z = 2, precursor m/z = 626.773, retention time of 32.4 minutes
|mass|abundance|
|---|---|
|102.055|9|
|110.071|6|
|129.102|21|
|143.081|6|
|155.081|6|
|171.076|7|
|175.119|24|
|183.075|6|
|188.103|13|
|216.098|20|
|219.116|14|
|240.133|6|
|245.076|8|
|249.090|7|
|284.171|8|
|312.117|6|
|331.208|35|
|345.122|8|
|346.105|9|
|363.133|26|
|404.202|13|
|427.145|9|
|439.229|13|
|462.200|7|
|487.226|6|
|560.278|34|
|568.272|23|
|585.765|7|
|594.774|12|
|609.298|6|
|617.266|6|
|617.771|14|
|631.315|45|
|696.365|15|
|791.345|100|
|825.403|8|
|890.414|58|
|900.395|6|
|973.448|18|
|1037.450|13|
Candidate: NTM[Oxidation]VC[Carbamidomethyl]AGGDGVR 99%
Theoretical neutral mass: 1251.5336 Da | Share of listed intensity explained: 67% | Bonds covered: 7 of 11 | Species: Mus musculus | Order not shown by the fragments: N1-T2, G7-D9, G10-V11
Identified fragments: y1 at 175.12 | y3 at 331.21 | y6 at 560.28 | y7 at 631.32 | y8 at 791.35 | y9 at 890.41 | y10 at 1037.45 | b2 at 216.10 | b3 at 363.13 | b4 at 462.20 | y10-CH4SO at 973.45 | b3-H2O at 345.12 | b3-NH3 at 346.11 | a2 at 188.10 | prec-CH4SO²⁺ at 594.77 | prec-H2O²⁺ at 617.77 | internal TM[Oxidation] at 249.09

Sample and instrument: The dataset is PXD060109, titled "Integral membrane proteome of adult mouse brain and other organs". Source organism: Mus musculus. Sample conditions: genotype: wild type; material: spleen; extract: integral membrane fraction (carbonate-extracted); time: adult. Protease used: trypsin.